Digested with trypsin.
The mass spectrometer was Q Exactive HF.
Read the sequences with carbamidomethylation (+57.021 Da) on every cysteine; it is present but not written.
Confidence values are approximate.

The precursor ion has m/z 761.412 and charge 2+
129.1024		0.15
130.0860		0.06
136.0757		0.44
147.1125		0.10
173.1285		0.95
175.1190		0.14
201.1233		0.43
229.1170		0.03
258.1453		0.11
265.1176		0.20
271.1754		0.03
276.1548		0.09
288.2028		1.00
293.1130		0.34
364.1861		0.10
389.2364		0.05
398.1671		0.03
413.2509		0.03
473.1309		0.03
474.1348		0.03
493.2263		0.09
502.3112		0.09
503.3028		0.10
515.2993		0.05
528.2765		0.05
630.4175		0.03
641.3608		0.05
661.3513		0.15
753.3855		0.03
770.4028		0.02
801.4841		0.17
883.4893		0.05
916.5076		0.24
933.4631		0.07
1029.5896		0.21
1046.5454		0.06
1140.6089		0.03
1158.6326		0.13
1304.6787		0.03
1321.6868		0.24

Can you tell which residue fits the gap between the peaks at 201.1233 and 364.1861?
The step is 163.0628; tyrosine (Y) has residue mass 163.0633 and matches it.

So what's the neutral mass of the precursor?
1520.809 Da, from (m/z − 1.00728) × 2.

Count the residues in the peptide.
A total of 13 residues.

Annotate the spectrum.
147.11 -> y1 +K; 276.15 -> y2 +E; 389.24 -> y3 +L; 630.42 -> y5 +KL; 801.48 -> y7 +GN; 916.51 -> y8 +D; 1029.59 -> y9 +L; 515.30 -> y9^2+; 1158.63 -> y10 +E; 1321.69 -> y11 +Y; 661.35 -> y11^2+; 201.12 -> b2 +TV; 364.19 -> b3 +Y; 493.23 -> b4 +E; 129.10 -> y1-18; 130.09 -> y1-17; 258.15 -> y2-18; 1304.68 -> y11-17; 173.13 -> a2; 229.12 -> int. LD; 265.12 -> int. YE-28; 293.11 -> int. YE; 413.25 -> int. GNKL; 136.08 -> imm(Y)

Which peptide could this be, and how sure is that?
{"TVYELDGNKLLEK": "99%"}

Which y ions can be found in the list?
y1, y2, y3, y5, y7, y8, y9, y10 and y11.

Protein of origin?
Uncharacterized protein (DPMN_194090, A0A9D3Y3I4), residues 90 to 102.

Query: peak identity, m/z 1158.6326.
The signal at m/z 1158.6326 corresponds to y10, namely the last 10 residues (ELDGNKLLEK), charge 1+.